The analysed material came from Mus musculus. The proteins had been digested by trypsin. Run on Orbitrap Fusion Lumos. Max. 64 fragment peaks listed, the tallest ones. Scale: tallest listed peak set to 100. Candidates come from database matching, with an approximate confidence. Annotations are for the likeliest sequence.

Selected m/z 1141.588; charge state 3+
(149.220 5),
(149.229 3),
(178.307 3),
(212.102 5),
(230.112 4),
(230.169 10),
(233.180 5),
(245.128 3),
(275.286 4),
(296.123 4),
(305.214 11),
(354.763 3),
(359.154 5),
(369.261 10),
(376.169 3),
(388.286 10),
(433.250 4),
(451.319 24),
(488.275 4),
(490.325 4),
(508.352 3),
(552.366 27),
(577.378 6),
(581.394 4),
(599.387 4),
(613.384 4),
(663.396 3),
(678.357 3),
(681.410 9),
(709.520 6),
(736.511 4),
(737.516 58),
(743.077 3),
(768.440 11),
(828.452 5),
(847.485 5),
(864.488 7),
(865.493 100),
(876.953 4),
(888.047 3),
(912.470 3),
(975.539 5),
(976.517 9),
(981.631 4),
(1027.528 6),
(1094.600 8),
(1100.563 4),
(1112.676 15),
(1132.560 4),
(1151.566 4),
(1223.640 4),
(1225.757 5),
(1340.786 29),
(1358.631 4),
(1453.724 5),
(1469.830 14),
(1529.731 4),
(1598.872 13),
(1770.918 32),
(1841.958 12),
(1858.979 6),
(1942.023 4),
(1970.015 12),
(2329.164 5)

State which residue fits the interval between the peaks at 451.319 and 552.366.
Subtraction gives 101.047, which matches the residue mass of threonine (T) (101.048).

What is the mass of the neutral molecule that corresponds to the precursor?
Multiplying (m/z − 1.00728) by 3 gives a neutral mass of 3421.742 Da.

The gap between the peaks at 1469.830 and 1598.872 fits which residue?
Gap 129.042: glutamate (E), residue mass 129.043.

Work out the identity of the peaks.
- y(1) +K(tmtpro), 451.319
- y(2) +T, 552.366
- y(3) +E, 681.410
- y(4) +S, 768.440
- y(5) +P, 865.493
- y(5)²⁺, 433.250
- y(7) +TQ, 1094.600
- y(8) +E, 1223.640
- y(10) +TE, 1453.724
- b(1) +(tmtpro)-K(tmtpro), 737.516
- b(1)²⁺, 369.261
- b(3) +PF, 981.631
- b(4) +M, 1112.676
- b(5) +L, 1225.757
- b(5)²⁺, 613.384
- b(6) +D, 1340.786
- b(7) +E, 1469.830
- b(8) +E, 1598.872
- b(9)²⁺ +G, 828.452
- b(10) +D, 1770.918
- b(11) +A, 1841.958
- b(12) +Q, 1970.015
- b(14)²⁺ +TE, 1100.563
- b(15) +E, 2329.164
- y(3)-H2O, 663.396
- y(5)-H2O, 847.485
- y(6)-H2O, 975.539
- y(6)-NH3, 976.517
- y(6)-H2O²⁺, 488.275
- b(10)-H2O²⁺, 876.953
- b(11)-H2O²⁺, 912.470
- b(13)-NH3²⁺, 1027.528
- a(1), 709.520
- a(12), 1942.023
- int. QT-H2O, 212.102
- int. QT, 230.112
- int. PF, 245.128
- int. QTE, 359.154
- int. PFM, 376.169
- tag ion, 305.214

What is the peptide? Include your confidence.
(tmtpro)-K(tmtpro)PFMLDEEGDAQTEETQPSETK(tmtpro)
Estimated probability: 0.99

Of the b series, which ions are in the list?
b1, b3, b4, b5, b6, b7, b8, b9, b10, b11, b12, b14 and b15.

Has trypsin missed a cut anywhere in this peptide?
None were missed.

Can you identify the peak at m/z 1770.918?
m/z 1770.918 represents b(10), namely the first 10 residues (KPFMLDEEGD), charge 1+.